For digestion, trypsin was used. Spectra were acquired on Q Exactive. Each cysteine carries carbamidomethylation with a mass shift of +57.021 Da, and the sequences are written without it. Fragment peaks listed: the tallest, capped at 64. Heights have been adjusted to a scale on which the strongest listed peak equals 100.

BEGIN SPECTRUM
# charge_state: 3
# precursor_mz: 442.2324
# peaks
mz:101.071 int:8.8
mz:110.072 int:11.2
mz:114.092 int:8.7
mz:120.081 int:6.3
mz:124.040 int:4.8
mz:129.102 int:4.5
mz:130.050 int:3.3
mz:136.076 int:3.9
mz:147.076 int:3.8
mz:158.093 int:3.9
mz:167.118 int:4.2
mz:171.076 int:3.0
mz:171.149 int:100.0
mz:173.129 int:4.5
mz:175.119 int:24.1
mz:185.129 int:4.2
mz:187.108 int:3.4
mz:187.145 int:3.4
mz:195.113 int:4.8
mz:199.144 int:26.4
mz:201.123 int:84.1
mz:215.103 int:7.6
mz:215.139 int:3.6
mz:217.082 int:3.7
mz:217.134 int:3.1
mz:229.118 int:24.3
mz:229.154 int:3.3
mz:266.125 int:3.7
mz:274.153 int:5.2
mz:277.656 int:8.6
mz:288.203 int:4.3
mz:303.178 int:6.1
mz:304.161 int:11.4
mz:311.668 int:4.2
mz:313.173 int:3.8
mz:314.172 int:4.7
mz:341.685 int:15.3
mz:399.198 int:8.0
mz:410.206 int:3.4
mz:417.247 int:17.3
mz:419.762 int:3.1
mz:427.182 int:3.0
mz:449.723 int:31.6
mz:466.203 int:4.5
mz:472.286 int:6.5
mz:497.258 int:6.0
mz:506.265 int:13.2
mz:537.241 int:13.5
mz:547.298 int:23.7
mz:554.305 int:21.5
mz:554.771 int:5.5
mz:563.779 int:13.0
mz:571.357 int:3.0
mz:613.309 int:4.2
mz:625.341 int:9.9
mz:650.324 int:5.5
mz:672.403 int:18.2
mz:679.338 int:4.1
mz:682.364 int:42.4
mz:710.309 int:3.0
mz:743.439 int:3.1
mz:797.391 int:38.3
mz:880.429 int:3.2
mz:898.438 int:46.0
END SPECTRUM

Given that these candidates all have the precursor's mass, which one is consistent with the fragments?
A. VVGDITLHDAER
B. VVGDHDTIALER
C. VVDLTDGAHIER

Final answer: C, VVDLTDGAHIER. Number of matched b and y ions: 5 for A, 6 for B and 18 for C.

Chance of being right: 0.99
Peak annotations: 171.149 is a2; 201.123 is int(DL-CO); 898.438 is y8; 682.364 is y6; 797.391 is y7; 449.723 is y8 2+; 199.144 is b2; 229.118 is int(DL); 175.119 is y1; 554.305 is y4; 417.247 is y3; 341.685 is y6 2+; 506.265 is y9 2+; 563.779 is y10 2+; 304.161 is y2; 110.072 is immonium H; 625.341 is y5; 277.656 is y4 2+; 399.198 is y7 2+; 215.103 is int(VD); 497.258 is y9-H2O 2+; 554.771 is y10-H2O 2+; 314.172 is b3; 613.309 is y11 2+; 158.093 is y1-NH3; 313.173 is y5 2+; 217.082 is int(TD); 266.125 is int(GAH); 215.139 is int(LT); 187.145 is int(LT-CO); 187.108 is int(VD-CO); 880.429 is y8-H2O